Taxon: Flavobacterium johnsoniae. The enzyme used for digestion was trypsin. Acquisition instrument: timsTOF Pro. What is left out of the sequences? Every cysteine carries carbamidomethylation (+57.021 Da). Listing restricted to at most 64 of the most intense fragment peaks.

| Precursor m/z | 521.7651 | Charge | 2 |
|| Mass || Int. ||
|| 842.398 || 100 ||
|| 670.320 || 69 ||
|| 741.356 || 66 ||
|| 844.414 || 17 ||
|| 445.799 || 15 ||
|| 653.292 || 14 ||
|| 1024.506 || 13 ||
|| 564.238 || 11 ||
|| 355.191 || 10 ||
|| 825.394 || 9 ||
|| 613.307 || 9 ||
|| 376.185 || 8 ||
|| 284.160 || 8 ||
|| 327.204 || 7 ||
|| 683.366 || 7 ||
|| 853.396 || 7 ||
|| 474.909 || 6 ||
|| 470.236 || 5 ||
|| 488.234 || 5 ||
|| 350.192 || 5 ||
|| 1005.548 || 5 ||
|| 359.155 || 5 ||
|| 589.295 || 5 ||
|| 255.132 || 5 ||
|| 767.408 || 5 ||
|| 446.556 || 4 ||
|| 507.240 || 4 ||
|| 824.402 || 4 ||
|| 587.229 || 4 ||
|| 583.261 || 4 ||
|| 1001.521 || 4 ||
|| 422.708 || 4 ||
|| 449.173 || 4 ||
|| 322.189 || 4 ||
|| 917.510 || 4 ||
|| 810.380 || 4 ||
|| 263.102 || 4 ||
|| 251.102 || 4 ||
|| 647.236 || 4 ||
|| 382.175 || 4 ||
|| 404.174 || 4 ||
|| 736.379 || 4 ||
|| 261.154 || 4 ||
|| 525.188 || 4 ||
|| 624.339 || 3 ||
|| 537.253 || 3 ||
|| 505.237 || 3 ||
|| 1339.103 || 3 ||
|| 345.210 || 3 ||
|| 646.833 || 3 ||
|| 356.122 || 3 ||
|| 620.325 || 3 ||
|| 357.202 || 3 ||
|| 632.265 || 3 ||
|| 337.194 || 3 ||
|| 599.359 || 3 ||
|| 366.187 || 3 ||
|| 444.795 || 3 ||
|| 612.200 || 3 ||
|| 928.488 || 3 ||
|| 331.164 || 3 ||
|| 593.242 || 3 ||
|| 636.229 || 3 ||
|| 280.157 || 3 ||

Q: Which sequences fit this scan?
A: SLTAFFDNK (confident)

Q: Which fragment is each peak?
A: 261.154 [y(2)], 263.102 [internal FD], 284.160 [b(3)-H2O], 355.191 [b(4)-H2O], 359.155 [y(3)-NH3], 376.185 [y(3)], 505.237 [y(4)-H2O], 653.292 [y(5)-NH3], 670.320 [y(5)], 741.356 [y(6)], 824.402 [y(7)-H2O], 825.394 [y(7)-NH3], 842.398 [y(7)]

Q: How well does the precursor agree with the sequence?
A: theoretical_mz=521.7638; error=+2.4 ppm.

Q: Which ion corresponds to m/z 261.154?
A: Peak at m/z 261.154, assigned y(2): the last 2 residues (NK), charge 1+.

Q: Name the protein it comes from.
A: HEAT repeat domain-containing protein (Fjoh_2446, A5FH44), residues 191 to 199.